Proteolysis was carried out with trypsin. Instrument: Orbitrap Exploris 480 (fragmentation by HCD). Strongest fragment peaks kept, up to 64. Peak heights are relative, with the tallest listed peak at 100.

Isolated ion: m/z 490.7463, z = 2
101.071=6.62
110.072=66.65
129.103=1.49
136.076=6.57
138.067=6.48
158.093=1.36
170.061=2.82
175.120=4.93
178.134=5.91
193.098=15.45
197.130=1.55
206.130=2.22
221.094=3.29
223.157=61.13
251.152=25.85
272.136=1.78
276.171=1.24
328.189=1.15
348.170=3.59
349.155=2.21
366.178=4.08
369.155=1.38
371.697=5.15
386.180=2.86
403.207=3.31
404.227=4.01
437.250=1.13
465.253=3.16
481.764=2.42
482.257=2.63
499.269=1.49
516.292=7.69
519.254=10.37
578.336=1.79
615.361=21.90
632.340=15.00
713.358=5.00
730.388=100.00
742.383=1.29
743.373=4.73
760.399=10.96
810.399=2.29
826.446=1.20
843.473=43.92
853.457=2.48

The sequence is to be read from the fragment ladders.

The neutral mass calculated from the precursor m/z 490.7463 and charge 2+ is 979.478 Da.

y series, reading in from the C-terminus, initial value water plus a proton (19.018):
y1 175.120: +156.102 = R
y2 276.171: +101.051 = T
y3 404.227: +128.056 = Q
y4 519.254: +115.027 = D
y5 632.340: +113.086 = L/I
y6 760.399: +128.059 = Q
Gap from the last y ion to MH+: 220.09 = a gap consistent with G + Y

b series, read from the N-terminus, beginning at a proton (1.007):
b2 221.094: +220.087 = a gap consistent with G + Y
b3 349.155: +128.061 = Q

Reading, N- to C-terminus: <gap 220.087>QLDQTR (unresolved stretches are given as masses). Mass does not tell L from I, so L stands for either.

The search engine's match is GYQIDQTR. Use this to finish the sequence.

Gap 220.087 -> GY (220.085)
Whole peptide: calculated 979.472 Da, measured 979.478.

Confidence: 99%
Explained peaks: y1 175.12; y2 276.17; y3 404.23; y4 519.25; y5 632.34; y6 760.40; b2 221.09; b3 349.16; y1-17 158.09; y6-18 742.38; y6-17 743.37; y6-18(2+) 371.70; a2 193.10; imm(Q) 101.07; imm(Y) 136.08
Likely co-fragmented peptide: HIDVLNNR/2 at m/z 490.77, with b2 251.15; b3 366.18; y3 403.21; y4 516.29; b5 578.34; y5 615.36; y6 730.39; y7 843.47